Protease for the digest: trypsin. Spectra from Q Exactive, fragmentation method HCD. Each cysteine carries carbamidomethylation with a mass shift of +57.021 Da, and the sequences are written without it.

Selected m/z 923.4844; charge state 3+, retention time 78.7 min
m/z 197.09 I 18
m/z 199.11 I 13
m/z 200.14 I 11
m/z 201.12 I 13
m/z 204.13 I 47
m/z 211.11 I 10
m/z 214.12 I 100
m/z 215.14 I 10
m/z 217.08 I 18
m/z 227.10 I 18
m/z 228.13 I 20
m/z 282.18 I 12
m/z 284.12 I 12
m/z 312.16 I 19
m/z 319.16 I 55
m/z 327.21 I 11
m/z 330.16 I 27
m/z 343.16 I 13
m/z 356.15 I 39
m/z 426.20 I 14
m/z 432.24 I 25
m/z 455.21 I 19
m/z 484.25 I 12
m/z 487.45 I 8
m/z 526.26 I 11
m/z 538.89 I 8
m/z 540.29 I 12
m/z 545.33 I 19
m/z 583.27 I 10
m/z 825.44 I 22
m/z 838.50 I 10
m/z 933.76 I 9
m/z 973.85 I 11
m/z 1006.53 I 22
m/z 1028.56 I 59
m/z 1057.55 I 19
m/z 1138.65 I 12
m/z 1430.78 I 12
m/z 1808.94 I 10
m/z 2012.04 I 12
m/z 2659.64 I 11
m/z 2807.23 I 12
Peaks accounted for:
204.13: y2 +GK
319.16: y3 +N[Deamidated]
432.24: y4 +L
545.33: y5 +L
1028.56: y10
2012.04: y18
1006.53: y18^2+
214.12: b2 +VN
327.21: b3 +L
1138.65: y11-H2O
197.09: b2-NH3
199.11: internal-TP
200.14: internal-NL-CO
201.12: internal-TV
215.14: internal-TL
217.08: internal-DT
227.10: internal-PE
228.13: internal-NL
284.12: internal-PGE
312.16: internal-LDT-H2O
330.16: internal-LDT
343.16: internal-NLD
356.15: internal-PEE
455.21: internal-PEEV
Interpretation: VNLDTLTPEEVQSWKPGETVLLN[Deamidated]GK 90%
Molecular formula: C123H198N30O42; Calculated monoisotopic mass: 2767.4280 Da; Error: +1.2 ppm; Stretches of unproven order: V1-N2, D4-T7, P8-K15, P16-V20, G24-K25